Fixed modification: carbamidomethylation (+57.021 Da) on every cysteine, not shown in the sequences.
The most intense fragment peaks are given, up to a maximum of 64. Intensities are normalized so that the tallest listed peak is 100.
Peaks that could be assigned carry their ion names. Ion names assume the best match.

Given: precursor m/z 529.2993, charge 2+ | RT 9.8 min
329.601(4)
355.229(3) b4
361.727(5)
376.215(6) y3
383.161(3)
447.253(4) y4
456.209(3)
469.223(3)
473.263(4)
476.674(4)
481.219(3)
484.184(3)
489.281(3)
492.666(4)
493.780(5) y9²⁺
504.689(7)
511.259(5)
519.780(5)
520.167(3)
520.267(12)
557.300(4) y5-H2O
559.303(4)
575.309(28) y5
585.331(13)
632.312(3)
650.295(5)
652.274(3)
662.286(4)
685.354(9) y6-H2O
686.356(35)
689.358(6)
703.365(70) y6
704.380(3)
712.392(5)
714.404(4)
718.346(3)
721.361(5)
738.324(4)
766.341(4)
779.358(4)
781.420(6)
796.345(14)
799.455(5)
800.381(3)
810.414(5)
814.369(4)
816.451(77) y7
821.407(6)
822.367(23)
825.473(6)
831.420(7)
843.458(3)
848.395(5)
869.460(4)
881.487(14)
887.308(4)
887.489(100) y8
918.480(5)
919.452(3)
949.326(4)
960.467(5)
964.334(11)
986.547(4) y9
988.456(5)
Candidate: AVALQQAQTK
Confidence in the match: 99%
PTMs: none
Precursor mass error: -8.2 ppm
Cleavages seen: 7 of 9
Organism: Periconia digitata
Precursor neutral mass: 1056.584 Da
Order not fixed by the main ion series: Q8-K10

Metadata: Sampled organism(s): Periconia digitata. Sample details: strain: Y3 (CNCM I-4278); material: mycelium. Protease used: trypsin. Mass spectrometer used: timsTOF Pro.